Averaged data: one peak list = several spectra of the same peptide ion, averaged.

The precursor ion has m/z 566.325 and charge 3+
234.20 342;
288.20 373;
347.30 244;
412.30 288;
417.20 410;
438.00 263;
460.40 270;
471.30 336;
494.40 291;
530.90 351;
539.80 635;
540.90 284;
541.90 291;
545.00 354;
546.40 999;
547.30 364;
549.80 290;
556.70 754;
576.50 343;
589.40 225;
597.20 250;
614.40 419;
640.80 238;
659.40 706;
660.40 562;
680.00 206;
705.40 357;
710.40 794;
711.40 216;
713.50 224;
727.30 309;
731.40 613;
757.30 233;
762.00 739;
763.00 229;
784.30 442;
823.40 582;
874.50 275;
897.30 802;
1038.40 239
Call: LQNQLLISQLEEIR
Est. probability: 0.99
Other possibilities: n/a
Mods: none | Molecular formula: C74H129N21O24 | Theoretical neutral mass: 1695.9519 Da | Source protein: Ribosomal protein arginine N-methyltransferase rmt3 (rmt3, O13648) | Protein positions: 179-192 | Species: Schizosaccharomyces pombe | Order not shown by the fragments: L1-L5, S8-Q9
Marked peaks:
288.20: y2
417.20: y3
546.40: y4
659.40: y5
874.50: y7
438.00: y7(2+)
494.40: y8(2+)
597.20: b5
710.40: b6
823.40: b7
412.30: b7(2+)
576.50: b10(2+)
640.80: b11(2+)
705.40: b12(2+)
762.00: b13(2+)
541.90: y9-H2O(2+)
547.30: y4 M+1
711.40: b6 M+1

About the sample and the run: Taxon: Schizosaccharomyces pombe. Fragment ions were generated by CID. Fragment m/z values are accurate only to about 0.5.